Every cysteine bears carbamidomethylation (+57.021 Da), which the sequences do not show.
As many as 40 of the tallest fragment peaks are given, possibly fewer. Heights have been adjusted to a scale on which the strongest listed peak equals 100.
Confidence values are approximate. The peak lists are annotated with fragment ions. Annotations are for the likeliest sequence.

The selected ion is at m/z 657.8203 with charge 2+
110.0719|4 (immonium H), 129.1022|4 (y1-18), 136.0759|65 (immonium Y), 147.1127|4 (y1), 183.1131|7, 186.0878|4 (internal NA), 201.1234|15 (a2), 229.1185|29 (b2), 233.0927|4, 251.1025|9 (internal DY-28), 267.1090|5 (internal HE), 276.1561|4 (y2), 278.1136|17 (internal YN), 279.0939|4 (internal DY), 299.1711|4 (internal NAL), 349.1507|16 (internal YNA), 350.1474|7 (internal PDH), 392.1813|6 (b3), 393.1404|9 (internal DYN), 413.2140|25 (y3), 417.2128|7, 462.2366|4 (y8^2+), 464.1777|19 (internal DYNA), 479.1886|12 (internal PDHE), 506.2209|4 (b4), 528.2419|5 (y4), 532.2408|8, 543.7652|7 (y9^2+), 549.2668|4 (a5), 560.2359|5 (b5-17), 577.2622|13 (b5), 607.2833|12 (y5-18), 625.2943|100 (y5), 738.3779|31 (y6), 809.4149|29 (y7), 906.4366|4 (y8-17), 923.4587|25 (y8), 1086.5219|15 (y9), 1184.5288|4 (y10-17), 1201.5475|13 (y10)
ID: IDYNALPDHEK
Confidence: firm
Modifications: none | Chemical formula: C58H87N15O20 | Theoretical neutral mass: 1313.6252 Da | Precursor error: +0.7 ppm | Backbone bonds with an ion: 10 of 10 | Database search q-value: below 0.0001 | Protein: ribonucleoside-diphosphate reductase (nrdB, A0A6L9JP65) | Species: Photorhabdus laumondii | Observed mass: 1313.626 Da

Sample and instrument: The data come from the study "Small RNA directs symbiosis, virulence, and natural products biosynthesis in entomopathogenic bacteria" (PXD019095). The sample derives from Photorhabdus laumondii. The digest was prepared with trypsin. Data acquired on Q Exactive.